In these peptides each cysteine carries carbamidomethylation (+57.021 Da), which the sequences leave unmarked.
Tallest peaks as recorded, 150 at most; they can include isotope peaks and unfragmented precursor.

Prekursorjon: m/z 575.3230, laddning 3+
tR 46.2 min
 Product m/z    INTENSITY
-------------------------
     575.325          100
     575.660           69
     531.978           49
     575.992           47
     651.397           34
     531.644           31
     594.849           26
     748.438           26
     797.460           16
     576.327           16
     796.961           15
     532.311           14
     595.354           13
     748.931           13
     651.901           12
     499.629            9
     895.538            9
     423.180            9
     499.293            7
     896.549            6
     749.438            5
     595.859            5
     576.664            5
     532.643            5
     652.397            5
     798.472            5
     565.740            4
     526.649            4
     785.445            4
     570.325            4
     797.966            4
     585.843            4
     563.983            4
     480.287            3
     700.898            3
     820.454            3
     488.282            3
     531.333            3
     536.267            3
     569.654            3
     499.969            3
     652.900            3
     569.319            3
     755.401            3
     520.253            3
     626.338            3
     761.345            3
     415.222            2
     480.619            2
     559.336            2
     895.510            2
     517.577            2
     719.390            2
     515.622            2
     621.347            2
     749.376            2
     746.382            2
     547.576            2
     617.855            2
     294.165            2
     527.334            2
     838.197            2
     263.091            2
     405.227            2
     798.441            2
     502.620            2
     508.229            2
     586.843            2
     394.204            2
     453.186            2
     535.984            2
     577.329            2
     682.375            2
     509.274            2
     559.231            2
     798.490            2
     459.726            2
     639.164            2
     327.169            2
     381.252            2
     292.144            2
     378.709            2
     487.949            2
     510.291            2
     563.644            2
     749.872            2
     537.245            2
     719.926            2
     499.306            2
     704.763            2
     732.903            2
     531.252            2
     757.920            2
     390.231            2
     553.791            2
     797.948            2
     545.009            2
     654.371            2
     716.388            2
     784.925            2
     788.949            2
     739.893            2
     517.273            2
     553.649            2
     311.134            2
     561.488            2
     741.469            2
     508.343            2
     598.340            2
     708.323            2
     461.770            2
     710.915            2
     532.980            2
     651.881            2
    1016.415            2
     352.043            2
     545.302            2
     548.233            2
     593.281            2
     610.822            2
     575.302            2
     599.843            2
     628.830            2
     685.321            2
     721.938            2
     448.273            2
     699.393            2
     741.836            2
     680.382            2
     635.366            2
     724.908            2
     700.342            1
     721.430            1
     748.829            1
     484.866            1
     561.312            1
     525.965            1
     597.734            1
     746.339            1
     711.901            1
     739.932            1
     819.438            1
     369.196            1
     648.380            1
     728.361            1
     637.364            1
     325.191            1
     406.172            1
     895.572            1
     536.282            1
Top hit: MPGHIHRPGPIGIVSR (almost certain)
Molecular formula: C76H126N26O18S
Monoisotopic mass: 1722.9464 Da
Precursor error: +0.4 ppm
Matched intensity: 72%
Cleavages seen: 10 of 15
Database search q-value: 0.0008
Observed mass: 1722.947 Da
Fragment ions:
- 292.144: internal-PGH
- 325.191: internal-GPIG
- 381.252: internal-PIGI
- 405.227: internal-PGHI
- 415.222: b7(2+)
- 423.180: b4
- 448.273: y9(2+)
- 480.287: y13(3+)
- 480.619: y13(3+)+i
- 499.293: y14(3+)
- 499.629: y14(3+)+i
- 531.333: y5
- 531.644: y15(3+)
- 531.978: y15(3+)+i
- 532.311: y15(3+)+2i
- 532.643: y15(3+)+3i
- 536.267: b5
- 569.319: parent-H2O(3+)
- 569.654: parent-H2O(3+)+i
- 575.325: parent(3+)
- 575.660: parent(3+)+i
- 575.992: parent(3+)+2i
- 576.327: parent(3+)+3i
- 585.843: y11-H2O(2+)
- 594.849: y11(2+)
- 595.354: y11(2+)+i
- 595.859: y11(2+)+2i
- 651.397: y12(2+)
- 651.901: y12(2+)+i
- 652.397: y12(2+)+2i
- 652.900: y12(2+)+3i
- 682.375: b13(2+)
- 710.915: y13-H2O(2+)
- 719.926: y13(2+)
- 739.932: y14-NH3(2+)
- 741.469: y7
- 748.438: y14(2+)
- 796.961: y15(2+)
- 797.460: y15(2+)+i
- 797.966: y15(2+)+2i
- 798.472: y15(2+)+3i
- 798.490: y8
- 895.538: y9
- 896.549: y9+i

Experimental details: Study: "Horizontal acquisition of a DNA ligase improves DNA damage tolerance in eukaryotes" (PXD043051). Species: Adineta vaga. Experimental condition: material: whole animal soluble protein extract. Enzyme used for proteolysis: trypsin. Instrument of acquisition: timsTOF Pro.